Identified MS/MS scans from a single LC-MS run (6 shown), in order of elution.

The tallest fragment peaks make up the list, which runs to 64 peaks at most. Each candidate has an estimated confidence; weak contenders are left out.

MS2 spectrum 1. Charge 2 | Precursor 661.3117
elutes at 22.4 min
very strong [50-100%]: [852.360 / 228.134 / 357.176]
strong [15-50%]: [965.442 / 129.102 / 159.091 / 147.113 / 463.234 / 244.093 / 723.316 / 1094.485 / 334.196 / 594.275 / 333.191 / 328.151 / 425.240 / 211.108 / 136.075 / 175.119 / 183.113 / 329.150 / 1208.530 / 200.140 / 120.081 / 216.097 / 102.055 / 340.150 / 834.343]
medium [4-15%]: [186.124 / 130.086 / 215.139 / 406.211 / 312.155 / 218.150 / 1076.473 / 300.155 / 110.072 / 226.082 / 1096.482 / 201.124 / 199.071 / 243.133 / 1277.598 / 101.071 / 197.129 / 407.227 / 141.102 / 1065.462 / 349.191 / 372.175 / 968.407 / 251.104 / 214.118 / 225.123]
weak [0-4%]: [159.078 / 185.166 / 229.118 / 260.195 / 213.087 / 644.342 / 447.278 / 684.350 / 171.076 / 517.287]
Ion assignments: y8 = 852.360, b2 = 228.134, b3 = 357.176, y9 = 965.442, y1-H2O = 129.102, y1 = 147.113, y5 = 463.234, internal NE = 244.093, y7 = 723.316, y10 = 1094.485, y6 = 594.275, b2-NH3 = 211.108, y11 = 1208.530, a2 = 200.140, internal NE-CO = 216.097, Imm-E = 102.055, b3-NH3 = 340.150, y8-H2O = 834.343, y1-NH3 = 130.086, internal EI-CO = 215.139, y4 = 406.211, y2 = 218.150, y10-H2O = 1076.473, internal NE-H2O = 226.082, y2-NH3 = 201.124, internal EI = 243.133, y3 = 349.191, internal EIE = 372.175, internal EI-H2O = 225.123
Leading candidate: INEIEEMGGMAK
P(correct): 0.99
Also possible: -

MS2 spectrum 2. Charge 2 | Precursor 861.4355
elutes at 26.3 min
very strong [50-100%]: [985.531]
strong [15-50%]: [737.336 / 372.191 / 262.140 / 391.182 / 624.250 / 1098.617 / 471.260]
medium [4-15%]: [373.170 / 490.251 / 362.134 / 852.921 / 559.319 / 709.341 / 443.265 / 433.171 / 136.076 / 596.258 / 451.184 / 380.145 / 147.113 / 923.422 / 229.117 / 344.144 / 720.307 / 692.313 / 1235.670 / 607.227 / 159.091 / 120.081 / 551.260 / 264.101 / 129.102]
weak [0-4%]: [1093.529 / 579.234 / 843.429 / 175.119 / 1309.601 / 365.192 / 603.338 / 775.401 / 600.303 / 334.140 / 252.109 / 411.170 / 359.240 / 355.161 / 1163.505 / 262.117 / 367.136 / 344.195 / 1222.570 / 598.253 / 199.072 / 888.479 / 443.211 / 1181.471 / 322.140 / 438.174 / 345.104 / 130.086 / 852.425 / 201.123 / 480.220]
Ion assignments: y9 = 985.531, b6 = 737.336, b5 = 624.250, y10 = 1098.617, y4-NH3 = 471.260, precursor-NH3++ = 852.921, y5 = 559.319, a6 = 709.341, a5 = 596.258, b6-NH3 = 720.307, y11 = 1235.670, b5-NH3 = 607.227, Imm-W = 159.091, y1 = 175.119, internal NHL = 365.192, y7 = 775.401, internal NH = 252.109, y3 = 359.240, internal DNH = 367.136, y8 = 888.479, internal ADNH = 438.174, precursor-H2O++ = 852.425, internal DNHL = 480.220
Leading candidate: WADNHLPLTDAELAR
P(correct): 0.99
Also possible: -

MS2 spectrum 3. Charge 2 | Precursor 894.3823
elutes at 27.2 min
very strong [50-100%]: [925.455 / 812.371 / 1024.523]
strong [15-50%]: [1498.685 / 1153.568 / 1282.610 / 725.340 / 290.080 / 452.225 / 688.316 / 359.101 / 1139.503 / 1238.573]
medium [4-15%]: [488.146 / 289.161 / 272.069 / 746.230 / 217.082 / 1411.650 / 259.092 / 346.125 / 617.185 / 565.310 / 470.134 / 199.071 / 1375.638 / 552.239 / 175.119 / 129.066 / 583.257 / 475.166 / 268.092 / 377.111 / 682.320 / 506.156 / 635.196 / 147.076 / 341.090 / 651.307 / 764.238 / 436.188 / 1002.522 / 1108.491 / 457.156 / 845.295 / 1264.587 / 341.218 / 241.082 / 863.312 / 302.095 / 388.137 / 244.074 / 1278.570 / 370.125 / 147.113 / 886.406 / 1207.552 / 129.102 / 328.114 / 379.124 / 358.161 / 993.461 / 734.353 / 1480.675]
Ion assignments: y7 = 925.455, y6 = 812.371, y8 = 1024.523, y12 = 1498.685, y9 = 1153.568, y10 = 1282.610, y5 = 725.340, b2 = 290.080, y3 = 452.225, b3-H2O = 359.101, b4-H2O = 488.146, y2 = 289.161, b2-H2O = 272.069, b6-H2O = 746.230, internal SE = 217.082, y11 = 1411.650, internal EE = 259.092, internal SEE = 346.125, b5-H2O = 617.185, y4 = 565.310, internal SE-H2O = 199.071, y1 = 175.119, internal SEEE = 475.166, b3 = 377.111, b4 = 506.156, b5 = 635.196, b6 = 764.238, b7-H2O = 845.295, y10-H2O = 1264.587, internal EE-H2O = 241.082, b7 = 863.312, internal EEE = 388.137, internal EEE-H2O = 370.125, internal SEE-H2O = 328.114, internal EEV = 358.161, y12-H2O = 1480.675
Leading candidate: EC[Carbamidomethyl]SEEEVLSC[Carbamidomethyl]LYNR
P(correct): 0.99
Also possible: -

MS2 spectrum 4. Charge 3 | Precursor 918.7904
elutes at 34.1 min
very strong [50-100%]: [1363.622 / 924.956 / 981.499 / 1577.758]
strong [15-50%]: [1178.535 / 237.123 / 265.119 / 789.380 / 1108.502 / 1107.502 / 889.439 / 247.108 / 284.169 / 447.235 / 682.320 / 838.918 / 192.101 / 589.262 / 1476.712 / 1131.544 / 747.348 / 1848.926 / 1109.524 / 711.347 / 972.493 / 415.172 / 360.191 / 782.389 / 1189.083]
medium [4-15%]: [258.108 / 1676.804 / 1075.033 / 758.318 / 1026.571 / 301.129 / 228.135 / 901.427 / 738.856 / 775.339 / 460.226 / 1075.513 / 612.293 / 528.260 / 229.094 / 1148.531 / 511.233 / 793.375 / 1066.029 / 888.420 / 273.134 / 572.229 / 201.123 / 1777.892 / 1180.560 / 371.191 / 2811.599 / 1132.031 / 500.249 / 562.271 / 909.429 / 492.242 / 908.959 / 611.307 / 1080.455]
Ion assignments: y12 = 1363.622, y17++ = 924.956, y18++ = 981.499, y14 = 1577.758, y10 = 1178.535, a2 = 237.123, b2 = 265.119, y14++ = 789.380, y9 iso1 = 1108.502, y9 = 1107.502, y16++ = 889.439, b2-H2O = 247.108, y2 = 284.169, y3 = 447.235, y12++ = 682.320, y15++ = 838.918, b5-NH3 = 589.262, y13 = 1476.712, y20++ = 1131.544, y17 = 1848.926, y5 = 711.347, y18-H2O++ = 972.493, internal NNW = 415.172, b3-H2O = 360.191, y6 = 782.389, y15 = 1676.804, internal NW = 301.129, internal LN = 228.135, y7-H2O = 901.427, y13++ = 738.856, b6-NH3 = 775.339, y7++ = 460.226, internal LNNW = 528.260, internal NN = 229.094, y19-NH3++ = 1066.029, b7-NH3 = 888.420, internal NW-CO = 273.134, internal TV = 201.123, y16 = 1777.892, b4 = 492.242
Leading candidate: YTLNNWLATVTLGQAGMHATYYHK at M+1
P(correct): 0.90
Also possible: -

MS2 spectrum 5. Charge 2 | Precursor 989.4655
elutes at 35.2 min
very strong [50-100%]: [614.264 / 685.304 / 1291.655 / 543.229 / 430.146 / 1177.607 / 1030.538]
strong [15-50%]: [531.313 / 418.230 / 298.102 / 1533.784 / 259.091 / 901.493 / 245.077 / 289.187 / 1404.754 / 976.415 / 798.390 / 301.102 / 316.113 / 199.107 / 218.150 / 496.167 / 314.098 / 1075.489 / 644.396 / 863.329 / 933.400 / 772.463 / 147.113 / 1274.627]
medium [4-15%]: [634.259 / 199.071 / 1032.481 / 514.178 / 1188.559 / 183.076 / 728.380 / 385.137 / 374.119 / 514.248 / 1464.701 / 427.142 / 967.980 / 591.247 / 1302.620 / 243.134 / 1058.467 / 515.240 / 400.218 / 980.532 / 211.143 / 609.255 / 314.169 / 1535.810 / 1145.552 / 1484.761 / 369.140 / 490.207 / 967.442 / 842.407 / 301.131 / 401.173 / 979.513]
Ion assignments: y11 = 1291.655, y10 = 1177.607, y9 = 1030.538, y5 = 531.313, y4 = 418.230, internal ADE-H2O = 298.102, y8 = 901.493, y3 = 289.187, internal ADE = 316.113, y2 = 218.150, y6 = 644.396, y7 = 772.463, y1 = 147.113, y11-NH3 = 1274.627, y4-H2O = 400.218, internal LEA = 314.169
Leading candidate: [Acetyl]-EADESLNFEEQILEAAK
P(correct): 0.99
Also possible: -

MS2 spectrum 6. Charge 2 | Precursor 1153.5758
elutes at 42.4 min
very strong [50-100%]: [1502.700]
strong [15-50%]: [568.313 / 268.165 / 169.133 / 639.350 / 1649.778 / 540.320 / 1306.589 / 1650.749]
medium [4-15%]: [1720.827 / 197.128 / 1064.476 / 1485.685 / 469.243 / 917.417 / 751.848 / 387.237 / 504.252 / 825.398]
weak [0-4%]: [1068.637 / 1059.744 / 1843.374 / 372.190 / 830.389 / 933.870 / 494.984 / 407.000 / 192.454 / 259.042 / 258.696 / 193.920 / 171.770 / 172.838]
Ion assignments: y13 = 1502.700, b5-NH3 = 568.313, internal PVA = 268.165, internal PV-CO = 169.133, b6-NH3 = 639.350, y14 = 1649.778, y11 = 1306.589, y15 = 1720.827, internal PV = 197.128, y8 = 1064.476, y13-NH3 = 1485.685, b4-NH3 = 469.243, y7 = 917.417, y13++ = 751.848, y4 = 504.252, y14++ = 825.398, b3-NH3 = 372.190, y6 = 830.389
Leading candidate: QFLPVAFPVGNAFSYYQSNR at M+1
P(correct): 0.90
Also possible: -

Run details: The specimen is from Homo sapiens. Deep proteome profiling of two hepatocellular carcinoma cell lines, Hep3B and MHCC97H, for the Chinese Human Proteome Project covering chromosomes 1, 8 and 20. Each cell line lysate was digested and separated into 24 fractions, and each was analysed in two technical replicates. Sample details: run type: fraction series; strain: Hep3B; material: cells; health: hepatocellular carcinoma; method: Q Exactive, data-dependent LC-MS/MS; fraction: fraction 22. Ion dissociation was performed by HCD.